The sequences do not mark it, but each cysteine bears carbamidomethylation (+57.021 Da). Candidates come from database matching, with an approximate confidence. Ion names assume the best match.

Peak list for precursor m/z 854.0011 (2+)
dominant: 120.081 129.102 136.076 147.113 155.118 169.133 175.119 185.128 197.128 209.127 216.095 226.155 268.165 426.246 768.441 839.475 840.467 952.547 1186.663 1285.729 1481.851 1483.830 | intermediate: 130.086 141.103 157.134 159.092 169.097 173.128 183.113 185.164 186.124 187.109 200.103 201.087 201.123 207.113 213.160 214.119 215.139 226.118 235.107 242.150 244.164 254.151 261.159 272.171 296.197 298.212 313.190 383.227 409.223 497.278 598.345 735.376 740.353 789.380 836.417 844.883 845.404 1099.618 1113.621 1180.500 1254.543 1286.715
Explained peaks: y15 (1481.851); Imm-F (120.081); b2-17 (209.127); y9 (839.475); y12 (1186.663); b2 (226.155); y1 (175.119); y4 (426.246); y13 (1285.729); y8 (768.441); y10 (952.547); int PVV (296.197); y11 (1099.618); int IAG (242.150); y4-17 (409.223); int PVVS (383.227); y5 (497.278)
Sequence: [Delta:H(2)C(2)]-AKPVVSFIAGITAPPGR - 85%
Precursor mass error: -0.2 ppm
Explained intensity: 40%
Bond coverage: 10 of 16
Taxon: Mus musculus

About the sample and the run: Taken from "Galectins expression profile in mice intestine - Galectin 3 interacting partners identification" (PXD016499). Sample origin: Mus musculus. The sample: strain: C57BL/6; material: jejunum enterocytes. Protease used: trypsin. MS/MS fragmentation: HCD.